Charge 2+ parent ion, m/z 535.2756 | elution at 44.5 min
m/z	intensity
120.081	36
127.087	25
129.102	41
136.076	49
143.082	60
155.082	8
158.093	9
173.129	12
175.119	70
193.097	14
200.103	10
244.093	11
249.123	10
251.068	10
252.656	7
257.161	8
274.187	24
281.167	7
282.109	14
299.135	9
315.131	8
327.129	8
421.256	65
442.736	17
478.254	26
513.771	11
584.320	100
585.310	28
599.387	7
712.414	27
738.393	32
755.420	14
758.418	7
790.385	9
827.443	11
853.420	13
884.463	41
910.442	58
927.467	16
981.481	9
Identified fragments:
ion	m/z
imm(F)	120.081
imm(Y)	136.076
b2	143.082
y1-NH3	158.093
y1	175.119
b3	200.103
int. AGD	244.093
y2-NH3	257.161
y2	274.187
b4	315.131
y3	421.256
y4	584.320
y5-NH3	738.393
y5	755.420
y6-NH3	853.420
y7-NH3	910.442
y7	927.467
y8-NH3	981.481
Best match: AAGDK(+43.01)YFVR (medium, 75%) or (+43.01)-AAGDKYFVR (very low, 15%)
These differ only in where the modification sits.
Protein's organism: Salpingoeca rosetta
Measured neutral mass: 1068.537 Da

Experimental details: The study examines the function and protein binding partners of the bacterial sulfonolipid IOR-1A, an inhibitor of rosette formation in the choanoflagellate Salpingoeca rosetta. Synthetic photoaffinity IOR probes were applied to live cells or lysates of S. rosetta and of the bacteria Algoriphagus machipongonensis and Echinicola pacifica. After UV crosslinking, probe-bound proteins were enriched and identified by chemical proteomics. Photoaffinity probe (7.5 µM) labelling with UV crosslinking, then click chemistry to biotin-TAMRA. Streptavidin enrichment with on-bead trypsin/Lys-C digestion, or in-gel digestion. Nano-LC on a 50 cm C18 column, DDA on Q Exactive Plus/HF. Protein cleavage by trypsin.